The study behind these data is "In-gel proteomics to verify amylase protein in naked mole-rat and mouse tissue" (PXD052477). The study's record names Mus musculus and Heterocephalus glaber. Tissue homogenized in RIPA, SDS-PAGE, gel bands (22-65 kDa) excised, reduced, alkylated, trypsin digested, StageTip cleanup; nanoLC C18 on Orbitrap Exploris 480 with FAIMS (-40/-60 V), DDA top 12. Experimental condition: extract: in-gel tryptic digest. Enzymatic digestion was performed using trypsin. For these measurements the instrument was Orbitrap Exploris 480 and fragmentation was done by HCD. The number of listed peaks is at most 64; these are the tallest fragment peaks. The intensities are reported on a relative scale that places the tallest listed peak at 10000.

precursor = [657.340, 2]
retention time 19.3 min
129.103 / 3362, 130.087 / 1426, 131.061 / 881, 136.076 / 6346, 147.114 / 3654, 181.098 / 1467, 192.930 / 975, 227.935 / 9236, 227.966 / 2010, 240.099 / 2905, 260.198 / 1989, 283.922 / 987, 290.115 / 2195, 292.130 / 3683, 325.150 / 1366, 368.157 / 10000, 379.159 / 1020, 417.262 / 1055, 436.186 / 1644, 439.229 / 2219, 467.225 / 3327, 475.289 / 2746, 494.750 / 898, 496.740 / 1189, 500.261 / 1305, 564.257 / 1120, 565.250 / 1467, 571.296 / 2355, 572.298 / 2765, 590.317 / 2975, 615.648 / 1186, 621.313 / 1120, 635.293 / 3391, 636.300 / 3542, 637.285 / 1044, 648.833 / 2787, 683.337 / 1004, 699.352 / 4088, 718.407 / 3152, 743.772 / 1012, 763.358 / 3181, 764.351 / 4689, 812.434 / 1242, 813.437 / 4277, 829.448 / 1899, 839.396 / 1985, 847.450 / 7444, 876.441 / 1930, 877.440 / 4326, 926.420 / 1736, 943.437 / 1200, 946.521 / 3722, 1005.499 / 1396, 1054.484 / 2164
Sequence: [Gln->pyro-Glu]-QQQVEKDSQIK
Confidence: confident, 99%
Formula: C55H92N16O21; Explained intensity: 44%; Cleavages seen: 9 of 10; Order not fixed by the main ion series: Q1-Q2
Peak identities: [(368.16, "b3+"), (847.45, "y7+"), (946.52, "y8+"), (147.11, "y1+"), (129.10, "y1-H2O+"), (467.23, "b4+"), (718.41, "y6+"), (590.32, "y5+"), (240.10, "b2+"), (648.83, "prec-NH3++"), (572.30, "y5-H2O+"), (475.29, "y4+"), (439.23, "a4+"), (1054.48, "b9+"), (260.20, "y2+"), (839.40, "b7+"), (829.45, "y7-H2O+"), (926.42, "b8+"), (130.09, "y1-NH3+")]
Probably mixed in: GSYQLQAQM[Oxidation]NR (2+, m/z 656.31): b4+ 436.19, y4+ 564.26, y5+ 635.29, y6+ 763.36, y7+ 876.44